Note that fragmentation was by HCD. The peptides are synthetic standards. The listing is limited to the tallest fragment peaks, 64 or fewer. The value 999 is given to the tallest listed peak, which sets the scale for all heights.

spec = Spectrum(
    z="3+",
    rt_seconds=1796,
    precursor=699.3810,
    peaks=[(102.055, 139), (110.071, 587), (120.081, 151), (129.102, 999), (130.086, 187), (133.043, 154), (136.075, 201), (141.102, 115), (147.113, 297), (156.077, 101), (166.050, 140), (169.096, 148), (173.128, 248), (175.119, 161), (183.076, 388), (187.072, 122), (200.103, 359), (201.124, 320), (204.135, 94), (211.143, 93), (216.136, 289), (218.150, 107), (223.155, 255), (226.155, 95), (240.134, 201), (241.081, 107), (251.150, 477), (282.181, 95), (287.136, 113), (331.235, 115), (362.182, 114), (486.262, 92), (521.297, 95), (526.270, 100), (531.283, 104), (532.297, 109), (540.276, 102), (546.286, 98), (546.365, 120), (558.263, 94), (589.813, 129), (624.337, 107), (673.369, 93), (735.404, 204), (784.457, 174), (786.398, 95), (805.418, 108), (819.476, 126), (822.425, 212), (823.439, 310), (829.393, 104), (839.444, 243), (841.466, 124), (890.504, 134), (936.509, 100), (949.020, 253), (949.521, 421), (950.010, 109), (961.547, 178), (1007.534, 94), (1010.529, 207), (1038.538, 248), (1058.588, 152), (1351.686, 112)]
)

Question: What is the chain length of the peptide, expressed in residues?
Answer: Residue count: 20.

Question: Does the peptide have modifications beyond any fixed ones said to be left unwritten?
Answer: Yes, it is modified: carbamidomethylation on C14.

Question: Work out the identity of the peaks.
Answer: y1 147.11, y2 218.15, y3 331.24, y5 546.37, y7 819.48, y8 890.50, y9 961.55, y10 1058.59, y16^2 841.47, y18^2 949.02, b2 200.10, b3 287.14, b10 1038.54, y1-H2O 129.10, y1-NH3 130.09, y2-NH3 201.12, y10-NH3^2 521.30, b2-NH3 183.08, APA internal 240.13, PLA internal 282.18, immonium C(cam) 133.04, y18^2 isotope 949.52

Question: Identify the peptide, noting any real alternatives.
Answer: AQSQDARPLAPAAC[Carbamidomethyl]ISKIAK
Posterior probability: 99%

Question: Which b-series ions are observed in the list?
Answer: b2, b3 and b10.

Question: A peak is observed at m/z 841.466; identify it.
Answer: Identity of m/z 841.466: y16^2 - the last 16 residues (DARPLAPAACISKIAK), charge 2+.